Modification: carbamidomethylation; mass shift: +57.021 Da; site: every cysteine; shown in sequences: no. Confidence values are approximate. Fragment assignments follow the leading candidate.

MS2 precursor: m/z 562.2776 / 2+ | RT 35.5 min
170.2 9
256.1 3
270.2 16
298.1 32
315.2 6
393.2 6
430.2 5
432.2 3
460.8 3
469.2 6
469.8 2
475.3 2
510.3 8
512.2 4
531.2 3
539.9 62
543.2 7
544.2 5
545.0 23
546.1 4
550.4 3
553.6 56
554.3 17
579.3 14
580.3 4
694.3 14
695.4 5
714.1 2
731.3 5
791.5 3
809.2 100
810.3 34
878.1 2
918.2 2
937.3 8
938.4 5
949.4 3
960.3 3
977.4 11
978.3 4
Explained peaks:
* 393.2 = y3
* 579.3 = y5
* 694.3 = y6
* 809.2 = y7
* 469.2 = y8²⁺
* 315.2 = b2
* 430.2 = b3
* 545.0 = b4
* 731.3 = b6
* 977.4 = b8
* 298.1 = b2-NH3
* 960.3 = b8-NH3
* 949.4 = a8
* 553.6 = precursor-H2O²⁺
* 546.1 = b4 iso1
* 580.3 = y5 iso1
* 695.4 = y6 iso1
* 810.3 = y7 iso1
* 978.3 = b8 iso1
Assignment: WKDDGEFVK (99%)
Modifications: none
Formula: C52H74N12O16
Share of listed intensity explained: 66%
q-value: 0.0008
Measured neutral mass: 1122.541 Da
Residues whose order the peaks leave open: G5-E6, F7-V8

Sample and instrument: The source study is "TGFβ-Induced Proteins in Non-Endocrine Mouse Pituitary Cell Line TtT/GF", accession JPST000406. Origin (species): Mus musculus. The sample: strain: TtT/GF; material: cultured cells; silac mix: vehicle (light) and SB431542 TGFβ receptor I inhibitor (heavy); fraction: fraction 4. The enzyme used for digestion was trypsin. Mass spectrometer: LTQ Orbitrap. Fragments were measured at unit resolution, so match them within 0.5 m/z.